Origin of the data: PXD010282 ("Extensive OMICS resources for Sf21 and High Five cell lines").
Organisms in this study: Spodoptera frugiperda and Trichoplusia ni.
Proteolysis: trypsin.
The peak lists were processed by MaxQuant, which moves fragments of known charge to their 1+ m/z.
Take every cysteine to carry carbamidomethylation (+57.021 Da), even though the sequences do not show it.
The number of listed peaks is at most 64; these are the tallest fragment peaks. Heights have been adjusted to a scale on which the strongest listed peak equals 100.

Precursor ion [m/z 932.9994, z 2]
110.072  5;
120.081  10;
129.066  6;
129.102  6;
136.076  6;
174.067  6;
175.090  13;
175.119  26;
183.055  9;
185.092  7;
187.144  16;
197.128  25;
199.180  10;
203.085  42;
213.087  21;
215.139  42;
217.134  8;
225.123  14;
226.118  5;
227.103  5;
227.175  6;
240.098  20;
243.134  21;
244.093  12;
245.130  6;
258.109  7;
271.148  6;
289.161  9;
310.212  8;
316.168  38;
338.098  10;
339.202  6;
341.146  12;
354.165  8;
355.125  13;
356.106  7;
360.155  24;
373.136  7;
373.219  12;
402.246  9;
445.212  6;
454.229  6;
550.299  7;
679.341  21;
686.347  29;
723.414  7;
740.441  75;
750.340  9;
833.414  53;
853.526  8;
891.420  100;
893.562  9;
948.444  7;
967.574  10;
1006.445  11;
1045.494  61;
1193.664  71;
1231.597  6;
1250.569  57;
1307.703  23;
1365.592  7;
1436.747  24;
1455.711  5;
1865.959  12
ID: AMLIENPENIPQIINR (99%)
Formula: C81H137N23O25S | Share of listed intensity explained: 35% | Bonds covered: 11 of 15 | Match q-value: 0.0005 | Observed mass: 1863.984 Da | Order taken from the database: A1-M2, P7-E8, P11-I13
Labelled peaks:
110.072  5 <?>;
120.081  10 <?>;
129.066  6 <?>;
129.102  6 <?>;
136.076  6 <?>;
174.067  6 <?>;
175.090  13 <a2>;
175.119  26 <y1>;
183.055  9 <?>;
185.092  7 <?>;
187.144  16 <?>;
197.128  25 <?>;
199.180  10 <?>;
203.085  42 <b2>;
213.087  21 <?>;
215.139  42 <?>;
217.134  8 <?>;
225.123  14 <?>;
226.118  5 <?>;
227.103  5 <?>;
227.175  6 <?>;
240.098  20 <?>;
243.134  21 <?>;
244.093  12 <?>;
245.130  6 <?>;
258.109  7 <?>;
271.148  6 <?>;
289.161  9 <y2>;
310.212  8 <?>;
316.168  38 <b3>;
338.098  10 <?>;
339.202  6 <int IPQ>;
341.146  12 <int ENP>;
354.165  8 <?>;
355.125  13 <?>;
356.106  7 <?>;
360.155  24 <?>;
373.136  7 <?>;
373.219  12 <?>;
402.246  9 <y3>;
445.212  6 <?>;
454.229  6 <int IENP>;
550.299  7 <?>;
679.341  21 <int PENIPQ>;
686.347  29 <?>;
723.414  7 <y6-17>;
740.441  75 <y6>;
750.340  9 <?>;
833.414  53 <?>;
853.526  8 <y7>;
891.420  100 <?>;
893.562  9 <?>;
948.444  7 <?>;
967.574  10 <y8>;
1006.445  11 <?>;
1045.494  61 <?>;
1193.664  71 <y10>;
1231.597  6 <?>;
1250.569  57 <?>;
1307.703  23 <y11>;
1365.592  7 <?>;
1436.747  24 <y12>;
1455.711  5 <?>;
1865.959  12 <?>